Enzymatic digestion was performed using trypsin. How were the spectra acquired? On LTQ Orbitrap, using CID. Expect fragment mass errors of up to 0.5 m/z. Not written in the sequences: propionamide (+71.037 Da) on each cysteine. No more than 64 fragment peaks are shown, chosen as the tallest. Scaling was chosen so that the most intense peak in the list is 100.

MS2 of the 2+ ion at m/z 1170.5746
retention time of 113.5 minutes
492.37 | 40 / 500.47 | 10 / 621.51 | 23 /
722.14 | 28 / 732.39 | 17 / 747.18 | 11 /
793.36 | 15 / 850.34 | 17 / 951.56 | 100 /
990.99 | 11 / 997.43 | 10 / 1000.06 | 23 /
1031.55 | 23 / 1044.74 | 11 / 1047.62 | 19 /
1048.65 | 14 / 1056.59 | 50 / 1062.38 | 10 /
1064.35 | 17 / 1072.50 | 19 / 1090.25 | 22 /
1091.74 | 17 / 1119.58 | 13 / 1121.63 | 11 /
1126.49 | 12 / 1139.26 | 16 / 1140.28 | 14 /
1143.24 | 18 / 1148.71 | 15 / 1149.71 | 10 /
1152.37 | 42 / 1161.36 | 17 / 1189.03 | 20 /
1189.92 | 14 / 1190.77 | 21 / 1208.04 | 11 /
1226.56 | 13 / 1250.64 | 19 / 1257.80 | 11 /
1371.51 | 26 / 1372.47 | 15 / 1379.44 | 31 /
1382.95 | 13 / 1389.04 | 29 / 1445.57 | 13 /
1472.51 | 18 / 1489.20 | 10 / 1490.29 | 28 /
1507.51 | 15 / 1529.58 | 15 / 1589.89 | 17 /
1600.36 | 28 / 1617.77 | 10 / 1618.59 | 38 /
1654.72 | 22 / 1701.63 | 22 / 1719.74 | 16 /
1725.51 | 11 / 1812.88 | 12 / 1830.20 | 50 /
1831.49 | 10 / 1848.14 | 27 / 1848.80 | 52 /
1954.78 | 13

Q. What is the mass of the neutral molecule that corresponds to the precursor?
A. (m/z − 1.00728) × 2 = 2339.135 Da.

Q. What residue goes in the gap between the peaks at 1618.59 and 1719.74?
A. The separation is 101.15, consistent with threonine (T) at residue mass 101.05.

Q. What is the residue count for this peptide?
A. Peptide length = 22 residues.

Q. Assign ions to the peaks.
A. y4 (492.37); y6 (722.14); y7 (793.36); y8 (850.34); y9 (951.56); y19++ (1000.06); y20++ (1056.59); a10 (1062.38); y10 (1064.35); b10-H2O (1072.50); b10 (1090.25); y12 (1250.64); b13-H2O (1371.51); b13-H2O isotope (1372.47); y13 (1379.44); b14-H2O (1472.51); y14 (1507.51); b15-H2O (1529.58); b16 (1618.59); y15 (1654.72); b17-H2O (1701.63); b17 (1719.74); b18 (1848.80)

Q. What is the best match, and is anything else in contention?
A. DLIGTDAFQEADITGATEPFTK (prob. 99%)

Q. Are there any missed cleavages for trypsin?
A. Missed cleavages: none.

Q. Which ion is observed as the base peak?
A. The peak at m/z 951.56 is y9: the last 9 residues (TGATEPFTK), charge 1+.